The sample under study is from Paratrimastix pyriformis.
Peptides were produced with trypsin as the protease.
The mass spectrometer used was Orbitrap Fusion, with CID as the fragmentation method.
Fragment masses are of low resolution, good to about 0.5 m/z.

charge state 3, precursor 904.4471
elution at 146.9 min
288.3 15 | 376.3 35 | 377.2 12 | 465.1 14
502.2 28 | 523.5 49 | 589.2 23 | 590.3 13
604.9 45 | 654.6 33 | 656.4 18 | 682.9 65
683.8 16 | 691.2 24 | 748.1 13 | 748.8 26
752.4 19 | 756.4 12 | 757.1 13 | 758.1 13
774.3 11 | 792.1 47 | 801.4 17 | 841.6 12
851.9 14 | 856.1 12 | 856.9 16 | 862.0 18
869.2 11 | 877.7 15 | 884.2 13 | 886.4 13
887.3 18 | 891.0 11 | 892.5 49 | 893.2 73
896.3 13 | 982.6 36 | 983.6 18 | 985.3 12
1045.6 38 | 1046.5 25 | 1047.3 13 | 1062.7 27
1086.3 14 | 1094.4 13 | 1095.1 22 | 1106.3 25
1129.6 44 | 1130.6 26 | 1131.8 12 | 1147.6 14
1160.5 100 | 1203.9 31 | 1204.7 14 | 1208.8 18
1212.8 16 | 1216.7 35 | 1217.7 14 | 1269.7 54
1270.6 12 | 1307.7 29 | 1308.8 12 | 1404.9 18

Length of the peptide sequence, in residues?
Residue count: 22.

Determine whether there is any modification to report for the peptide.
Yes, specifically a TMT 6/10/11-plex tag on the N-terminus and oxidation on M2.

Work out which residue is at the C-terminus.
Arginine (R).

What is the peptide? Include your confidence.
(tmt)-VM(ox)NTPTGVYVGMSFDDYSTLLR
Certainty: 0.99

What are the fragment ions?
  288.3 y2
  502.2 y4
  523.5 b8++
  589.2 y5
  604.9 b9++
  682.9 b11++
  691.2 b4
  748.8 b12++
  752.4 y6 or y13++
  792.1 b13++
  982.6 y8
  983.6 y8 isotope
  1045.6 b8
  1046.5 b8 isotope
  1129.6 y9
  1130.6 y9 isotope
  1203.9 b20-H2O++
  1208.8 b9
  1212.8 b20++
  1216.7 y10
  1217.7 y10 isotope
  1307.7 b10
  1308.8 b10 isotope

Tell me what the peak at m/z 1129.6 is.
The peak at m/z 1129.6 belongs to y9, i.e. the last 9 residues (FDDYSTLLR), charge 1+.

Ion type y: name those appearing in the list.
y2, y4, y5, y8, y9 and y10.

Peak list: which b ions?
b4, b8, b9, b10, b11, b12, b13 and b20.